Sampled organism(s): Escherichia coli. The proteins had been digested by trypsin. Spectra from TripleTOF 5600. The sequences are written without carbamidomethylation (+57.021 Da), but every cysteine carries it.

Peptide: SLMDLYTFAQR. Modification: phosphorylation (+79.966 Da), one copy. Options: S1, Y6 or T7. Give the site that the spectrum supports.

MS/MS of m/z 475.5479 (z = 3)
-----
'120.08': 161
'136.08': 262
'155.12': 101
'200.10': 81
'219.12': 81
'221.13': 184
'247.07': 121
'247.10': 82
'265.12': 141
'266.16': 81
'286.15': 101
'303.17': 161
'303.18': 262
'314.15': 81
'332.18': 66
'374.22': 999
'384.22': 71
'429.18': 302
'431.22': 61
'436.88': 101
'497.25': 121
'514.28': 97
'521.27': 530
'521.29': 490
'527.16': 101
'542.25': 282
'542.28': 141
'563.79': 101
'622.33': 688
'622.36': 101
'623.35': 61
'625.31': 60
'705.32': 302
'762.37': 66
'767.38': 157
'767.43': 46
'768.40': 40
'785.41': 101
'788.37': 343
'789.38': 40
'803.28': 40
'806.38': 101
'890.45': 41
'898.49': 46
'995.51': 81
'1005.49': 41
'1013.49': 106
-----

Modified at S1: S(ph)LMDLYTFAQR. A modification at S1 accounts for b4 at 527.16, y6 at 785.41 and y8 at 1013.49, whereas one at Y6 does not. Localization to S1 is in line with b4 at 527.16, y5 at 622.33 and y8 at 1013.49; localization to T7 is not.

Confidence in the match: 0.99
Fragment annotation: 303.18 (y2), 374.22 (y3), 521.27 (y4), 622.33 (y5), 785.41 (y6), 898.49 (y7), 1013.49 (y8), 527.16 (b4), 286.15 (y2-NH3), 767.38 (y6-H2O), 995.51 (y8-H2O), 314.15 (b3-H3PO4), 429.18 (b4-H3PO4), 542.25 (b5-H3PO4), 705.32 (b6-H3PO4), 806.38 (b7-H3PO4), 200.10 (internal AQ), 219.12 (internal FA)